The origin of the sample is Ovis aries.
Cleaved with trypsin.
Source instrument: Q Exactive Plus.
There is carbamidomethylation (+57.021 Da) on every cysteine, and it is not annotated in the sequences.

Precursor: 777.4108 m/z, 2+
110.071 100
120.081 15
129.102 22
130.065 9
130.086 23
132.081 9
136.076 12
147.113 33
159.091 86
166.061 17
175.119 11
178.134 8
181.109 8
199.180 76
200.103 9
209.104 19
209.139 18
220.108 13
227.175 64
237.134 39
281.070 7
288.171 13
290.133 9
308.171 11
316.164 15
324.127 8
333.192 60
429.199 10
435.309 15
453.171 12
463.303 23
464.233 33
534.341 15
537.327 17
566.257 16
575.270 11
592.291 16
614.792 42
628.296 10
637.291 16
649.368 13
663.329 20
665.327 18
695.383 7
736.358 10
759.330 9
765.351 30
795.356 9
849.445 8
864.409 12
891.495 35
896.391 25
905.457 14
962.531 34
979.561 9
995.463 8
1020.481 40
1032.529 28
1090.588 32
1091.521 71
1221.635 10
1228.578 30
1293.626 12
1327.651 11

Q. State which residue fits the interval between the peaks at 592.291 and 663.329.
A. Difference 71.038, in line with alanine (A) (residue mass 71.037).

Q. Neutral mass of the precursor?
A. The neutral mass is 1552.807 Da, from (m/z − 1.00728) × 2.

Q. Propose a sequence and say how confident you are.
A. LIVHADELAQMWK
Assignment confidence: 99%

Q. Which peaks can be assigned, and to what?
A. 110.071 = immonium H, 129.102 = y1-H2O, 130.086 = y1-NH3, 147.113 = y1, 159.091 = immonium W, 181.109 = int HA-CO, 199.180 = a2, 200.103 = int AQ, 209.104 = int HA, 209.139 = int VH-CO, 227.175 = b2, 237.134 = int VH, 308.171 = int VHA, 316.164 = y2-NH3, 333.192 = y2, 429.199 = int ADEL, 435.309 = a4, 453.171 = int HADE, 463.303 = b4, 464.233 = y3, 534.341 = b5, 575.270 = y4-NH3, 592.291 = y4, 614.792 = y10++, 649.368 = b6, 663.329 = y5, 891.495 = b8, 905.457 = y7, 962.531 = b9, 1020.481 = y8, 1090.588 = b10, 1091.521 = y9, 1221.635 = b11, 1228.578 = y10, 1327.651 = y11

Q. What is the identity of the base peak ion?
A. The ion at m/z 110.071 is immonium H, corresponding to the immonium ion of histidine.

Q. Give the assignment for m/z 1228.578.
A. m/z 1228.578 = y10; the last 10 residues (HADELAQMWK), charge 1+.